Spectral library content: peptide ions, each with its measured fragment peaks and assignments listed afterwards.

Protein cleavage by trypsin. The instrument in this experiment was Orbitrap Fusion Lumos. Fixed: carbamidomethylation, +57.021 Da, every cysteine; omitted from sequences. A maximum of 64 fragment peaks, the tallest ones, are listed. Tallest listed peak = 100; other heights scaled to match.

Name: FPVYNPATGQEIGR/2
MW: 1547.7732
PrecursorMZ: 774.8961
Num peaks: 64
130.086 9
136.075 32 imm Y
147.112 15
159.091 7
159.112 20
169.133 14
175.119 14 y(1)
183.112 11
185.165 11
186.124 9
187.107 17
197.128 16
200.139 25
201.124 8
204.134 10
212.103 8
213.159 7
214.118 7
215.139 6
216.113 10
217.134 13 a(2)
228.134 16
234.144 10
242.149 7
244.108 43
245.128 22 b(2)
249.159 11
257.125 10
270.146 6 internal PAT
275.172 10
311.173 6
315.168 7
327.131 6
339.167 8
343.176 9
344.197 14 b(3)
356.194 16
360.192 11 internal PVY
422.239 7
464.745 7 y(9) 2+
474.237 8 internal PVYN
475.287 18
479.265 9 a(4)
484.251 7
507.262 8 b(4)
659.347 6 y(6)
675.404 15
707.409 7
760.398 10 y(7)
831.424 9 y(8)
838.466 18
879.449 15
920.516 7
928.485 100 y(9)
935.489 6
949.502 9
966.528 13
991.463 10
1042.529 39 y(10)
1065.598 15
1092.509 13
1193.645 10
1205.591 65 y(11)
1304.664 27 y(12)
Confidence: 99%

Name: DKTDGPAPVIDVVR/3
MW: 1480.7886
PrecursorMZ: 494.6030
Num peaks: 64
129.102 44
130.086 18
136.075 26
143.117 14
147.112 28
159.113 7
166.060 8
169.133 39
171.112 10
173.128 7
175.086 14
175.119 39 y(1)
185.165 12
187.107 13
187.144 16
197.128 23
200.139 12
201.123 14
204.134 19
209.103 15
215.139 11
229.118 8
234.123 7
235.118 9
251.150 18
322.187 13
328.152 9 b(3)-NH3
331.164 7
351.202 14
373.256 33 y(3)
399.248 23 y(7) 2+
420.221 13
431.249 9
442.194 8 b(4)-H2O
453.210 8
459.246 20
477.241 100
488.283 47 y(4)
499.219 8 b(5)-H2O
517.228 46 b(5)
571.260 12
576.310 33
582.253 28
589.307 10
601.367 95 y(5)
603.353 10
627.800 15
667.311 20 b(7)-H2O
685.317 51 b(7)
689.381 12
695.336 36
700.435 38 y(6)
702.400 7
704.393 18
709.350 18
774.443 11
794.405 39
797.488 56 y(7)
817.475 16
868.524 7 y(8)
875.494 13
881.433 11 b(9)
893.415 10
907.489 12
Confidence: 99%

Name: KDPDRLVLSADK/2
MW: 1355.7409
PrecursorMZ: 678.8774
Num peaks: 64
120.081 19
129.102 61 y(1)-H2O
130.086 19 y(1)-NH3
136.076 19
147.113 41 y(1)
159.113 9
169.134 40
171.077 9
175.119 30
185.165 11
186.124 20
187.108 14
189.087 13
197.129 24
204.134 100
219.150 14
244.130 10 b(2)
272.171 8
284.162 14
311.172 17
319.162 31
402.199 14 y(4)-H2O
416.191 18
420.210 43 y(4)
517.310 11
519.275 14
527.786 28
533.294 23 y(5)
556.322 19
612.351 10
621.365 92
632.363 11 y(6)
643.355 27
660.838 13
669.873 30 p-H2O 2+
670.363 14 p-NH3 2+
687.414 8
697.398 11 a(6)
725.394 43 b(6)
744.413 42
745.429 18
760.348 9
796.465 23 a(7)
824.463 77 b(7)
831.322 10
831.466 17
841.421 13
858.445 76
887.441 15
902.503 11
909.551 33 a(8)
937.547 58 b(8)
941.565 18
946.412 23
957.512 26
989.538 12
1010.595 11
1020.580 10
1037.545 9
1038.590 44
1054.564 91
1153.621 99
1210.642 28 b(11)
1228.652 13 y(11)
Confidence: 98%

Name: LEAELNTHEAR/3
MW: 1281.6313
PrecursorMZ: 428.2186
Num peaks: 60
115.086 6
115.288 4
115.354 4
120.081 33
127.087 5
128.010 4
129.066 4
129.102 100
130.049 5
130.086 24
130.095 5
136.075 24
141.102 5
143.118 23
147.113 37
147.124 5
155.081 13
158.092 16 y(1)-NH3
163.291 7
166.061 6
171.112 8
173.092 31 internal EA-CO
175.119 50 y(1)
183.077 7 internal EA-H2O
197.129 11
201.087 35 internal EA
201.124 6
215.139 57 a(2)
228.132 11 internal LN
228.650 8
230.998 5
239.113 6 internal TH
243.135 28 b(2)
244.165 23
246.156 31 y(2)
256.633 11 y(4) 2+
312.121 10
338.185 7
355.666 6 y(6)-NH3 2+
364.179 17 y(6) 2+
372.225 9
375.199 25 y(3)
409.221 16
412.210 6 y(7)-NH3 2+
420.721 16 y(7) 2+
476.236 18 y(8)-H2O 2+
492.256 6
495.233 7 y(4)-NH3
512.257 35 y(4)
520.757 8 y(9) 2+
557.256 8
595.289 8 y(5)-H2O
613.306 31 y(5)
614.301 10
620.311 13
710.325 12 y(6)-NH3
727.349 65 y(6)
823.384 8
840.433 40 y(7)
969.479 10 y(8)
Confidence: 99%